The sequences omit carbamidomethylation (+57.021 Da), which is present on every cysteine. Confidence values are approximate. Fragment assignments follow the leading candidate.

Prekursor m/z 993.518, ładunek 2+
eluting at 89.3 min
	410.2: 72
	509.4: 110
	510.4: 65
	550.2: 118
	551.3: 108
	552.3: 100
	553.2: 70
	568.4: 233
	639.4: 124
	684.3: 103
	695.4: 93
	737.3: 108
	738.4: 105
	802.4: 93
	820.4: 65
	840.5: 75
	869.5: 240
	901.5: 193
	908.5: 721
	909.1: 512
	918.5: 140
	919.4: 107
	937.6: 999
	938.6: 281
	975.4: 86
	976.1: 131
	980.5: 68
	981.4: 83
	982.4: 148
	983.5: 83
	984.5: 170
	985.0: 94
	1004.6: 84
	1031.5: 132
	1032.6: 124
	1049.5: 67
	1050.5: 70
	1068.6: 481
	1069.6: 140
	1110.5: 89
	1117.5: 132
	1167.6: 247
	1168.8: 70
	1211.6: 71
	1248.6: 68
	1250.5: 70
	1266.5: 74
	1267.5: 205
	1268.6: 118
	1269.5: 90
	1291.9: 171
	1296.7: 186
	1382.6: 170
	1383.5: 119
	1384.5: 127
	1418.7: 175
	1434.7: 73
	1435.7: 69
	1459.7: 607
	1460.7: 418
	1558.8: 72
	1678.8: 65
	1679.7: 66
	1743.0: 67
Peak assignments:
m/z 684.3: y6
m/z 840.5: y8 +GV
m/z 937.6: y9 +P
m/z 1068.6: y10 +M
m/z 1167.6: y11 +V
m/z 1296.7: y12 +E
m/z 1459.7: y13 +Y
m/z 1558.8: y14 +V
m/z 918.5: b8
m/z 1049.5: b9 +M
m/z 1050.5: y10-H2O
m/z 410.2: b4-H2O
m/z 509.4: b5-H2O
m/z 802.4: b7-NH3
m/z 901.5: b8-NH3
m/z 1031.5: b9-H2O
m/z 984.5: prec-H2O++
m/z 938.6: y9 iso1
m/z 1069.6: y10 iso1
m/z 1460.7: y13 iso1
Putative IDs:
1. LVNTVYEVMPGVLTEHGK, 0.90
Formula: C89H144N22O27S | Calculated mass: 1985.0292 Da | Explained intensity: 45% | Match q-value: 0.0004 | Species: Prymnesium parvum | Observed mass: 1985.021 Da

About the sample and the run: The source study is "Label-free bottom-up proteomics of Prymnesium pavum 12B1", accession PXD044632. The sample material stems from Prymnesium parvum. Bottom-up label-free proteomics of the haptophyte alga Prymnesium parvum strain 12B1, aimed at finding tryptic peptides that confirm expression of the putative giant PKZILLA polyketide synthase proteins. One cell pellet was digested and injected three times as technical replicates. Sample details: strain: 12B1; material: lyophilized cell pellet; extract: tryptic peptides (urea/SDS lysate). Cleavage enzyme: trypsin. Run on Orbitrap Fusion, fragmented with CID. Fragment m/z values are accurate only to about 0.5.